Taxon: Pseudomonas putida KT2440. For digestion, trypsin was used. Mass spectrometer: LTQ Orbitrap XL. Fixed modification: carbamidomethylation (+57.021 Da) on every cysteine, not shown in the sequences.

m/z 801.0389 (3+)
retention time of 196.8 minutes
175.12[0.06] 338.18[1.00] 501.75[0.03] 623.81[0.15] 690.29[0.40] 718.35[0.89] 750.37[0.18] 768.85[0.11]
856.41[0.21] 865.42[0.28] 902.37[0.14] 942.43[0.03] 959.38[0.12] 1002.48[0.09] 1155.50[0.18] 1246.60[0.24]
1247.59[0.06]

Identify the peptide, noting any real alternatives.
[Gln->pyro-Glu]-QFMKGDPDGPVPFHFPAPDYR - 99%

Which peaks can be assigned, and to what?
175.12 y1 | 338.18 y2 | 718.35 y6 | 865.42 y7 | 1002.48 y8 | 501.75 y8++ | 1246.60 y10 | 623.81 y10++ | 750.37 y13++ | 856.41 y15++ | 942.43 y17++ | 690.29 b6 | 902.37 b8 | 959.38 b9 | 1155.50 b11 | 768.85 b14++

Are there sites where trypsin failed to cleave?
n = 1; after K4.

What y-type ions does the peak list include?
y1, y2, y6, y7, y8, y10, y13, y15 and y17.

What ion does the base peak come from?
Assignment for m/z 338.18: y2, i.e. the last 2 residues (YR), charge 1+.